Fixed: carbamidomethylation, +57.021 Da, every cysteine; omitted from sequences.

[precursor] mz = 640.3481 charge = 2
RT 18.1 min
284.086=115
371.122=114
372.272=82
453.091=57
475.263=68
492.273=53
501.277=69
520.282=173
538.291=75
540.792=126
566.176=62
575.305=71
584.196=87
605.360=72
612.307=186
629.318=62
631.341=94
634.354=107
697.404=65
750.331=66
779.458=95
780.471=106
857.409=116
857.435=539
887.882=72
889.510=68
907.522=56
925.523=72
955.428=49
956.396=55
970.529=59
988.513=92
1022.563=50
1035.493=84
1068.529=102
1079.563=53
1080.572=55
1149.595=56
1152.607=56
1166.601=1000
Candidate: ISGDQLKDLYK
Reliability: very strong
PTMs: none | Theoretical neutral mass: 1278.6820 Da | Intensity explained: 51% | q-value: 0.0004 | Neutral mass: 1278.682 Da | Stretches of unproven order: L6-K7, Y10-K11
Labelled peaks: {"520.282": "y4-H2O", "538.291": "y4", "631.341": "prec-H2O++", "779.458": "y6", "857.435": "b8", "889.510": "y7-H2O", "907.522": "y7", "970.529": "b9", "1022.563": "y8", "1079.563": "y9", "1080.572": "y9 isotope", "1149.595": "y10-NH3", "1166.601": "y10"}

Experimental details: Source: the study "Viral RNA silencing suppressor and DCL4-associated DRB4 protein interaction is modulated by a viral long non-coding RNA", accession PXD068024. Species of origin: Nicotiana benthamiana. Digested with trypsin.